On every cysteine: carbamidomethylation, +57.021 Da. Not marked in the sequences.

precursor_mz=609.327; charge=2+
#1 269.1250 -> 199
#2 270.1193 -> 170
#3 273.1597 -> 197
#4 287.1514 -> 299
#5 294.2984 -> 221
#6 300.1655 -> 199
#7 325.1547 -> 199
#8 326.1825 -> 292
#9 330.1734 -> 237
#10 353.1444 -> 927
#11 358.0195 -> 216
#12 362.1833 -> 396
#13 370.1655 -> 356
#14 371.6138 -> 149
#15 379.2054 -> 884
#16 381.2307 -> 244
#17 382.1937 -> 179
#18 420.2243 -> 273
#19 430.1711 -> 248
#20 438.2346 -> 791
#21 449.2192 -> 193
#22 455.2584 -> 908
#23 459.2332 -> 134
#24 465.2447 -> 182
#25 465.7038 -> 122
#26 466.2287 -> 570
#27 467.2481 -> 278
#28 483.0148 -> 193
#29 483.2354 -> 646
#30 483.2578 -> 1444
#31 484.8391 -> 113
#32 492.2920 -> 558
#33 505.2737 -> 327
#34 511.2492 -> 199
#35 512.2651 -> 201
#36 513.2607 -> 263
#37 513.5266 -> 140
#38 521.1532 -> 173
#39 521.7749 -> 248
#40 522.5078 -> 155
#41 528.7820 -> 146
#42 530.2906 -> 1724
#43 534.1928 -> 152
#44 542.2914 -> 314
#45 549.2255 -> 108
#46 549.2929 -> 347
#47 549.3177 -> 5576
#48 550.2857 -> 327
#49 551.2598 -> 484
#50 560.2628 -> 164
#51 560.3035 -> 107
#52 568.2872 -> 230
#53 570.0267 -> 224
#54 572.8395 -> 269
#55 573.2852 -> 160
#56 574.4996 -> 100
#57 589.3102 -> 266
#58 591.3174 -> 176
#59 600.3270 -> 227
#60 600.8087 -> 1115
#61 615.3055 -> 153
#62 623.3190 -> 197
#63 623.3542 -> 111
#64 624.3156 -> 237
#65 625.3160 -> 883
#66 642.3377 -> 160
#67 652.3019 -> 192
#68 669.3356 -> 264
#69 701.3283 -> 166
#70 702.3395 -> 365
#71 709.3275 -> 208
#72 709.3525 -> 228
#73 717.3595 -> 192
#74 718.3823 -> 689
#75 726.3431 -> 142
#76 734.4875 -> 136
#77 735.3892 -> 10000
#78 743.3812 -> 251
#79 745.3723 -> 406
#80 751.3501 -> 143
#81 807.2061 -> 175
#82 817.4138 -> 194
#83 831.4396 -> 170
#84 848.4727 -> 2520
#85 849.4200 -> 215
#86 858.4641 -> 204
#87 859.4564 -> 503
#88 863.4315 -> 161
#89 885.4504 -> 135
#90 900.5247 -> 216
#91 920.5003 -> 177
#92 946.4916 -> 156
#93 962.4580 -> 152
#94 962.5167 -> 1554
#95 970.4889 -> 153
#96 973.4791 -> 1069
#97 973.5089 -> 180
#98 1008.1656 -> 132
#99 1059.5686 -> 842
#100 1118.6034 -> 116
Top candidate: TGPNLWGLFGR (99%)
Mods: none
Elemental formula: C57H84N16O14
Calculated monoisotopic mass: 1216.6353 Da
Protein: Cytochrome c, testis-specific (Cyct, P00015)
Location: 29-39
Protein's organism: Mus musculus
Residues the ladder does not order: T1-G2, F9-R11
Peak labels: 269.1250 [internal-GPN]; 353.1444 [b(4)-NH3]; 362.1833 [y(3)-NH3]; 370.1655 [b(4)]; 379.2054 [y(3)]; 455.2584 [a(5)]; 465.2447 [b(5)-H2O]; 466.2287 [b(5)-NH3]; 483.2578 [b(5)]; 492.2920 [y(4)]; 521.7749 [y(9)-NH3²⁺]; 530.2906 [y(9)²⁺]; 549.3177 [y(5)]; 550.2857 [y(10)-NH3²⁺]; 568.2872 [internal-PNLWG]; 600.3270 [precursor-H2O²⁺]; 600.8087 [precursor-NH3²⁺]; 652.3019 [b(6)-NH3]; 669.3356 [b(6)]; 709.3275 [b(7)-NH3]; 726.3431 [b(7)]; 735.3892 [y(6)]; 831.4396 [y(7)-NH3]; 848.4727 [y(7)]; 962.5167 [y(8)]; 1059.5686 [y(9)]

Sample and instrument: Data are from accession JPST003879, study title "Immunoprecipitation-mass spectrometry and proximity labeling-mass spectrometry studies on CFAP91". The sample under study is from Mus musculus. Conditions of this sample: method: nanoLC-MS/MS, timsTOF Pro. For digestion, trypsin was used.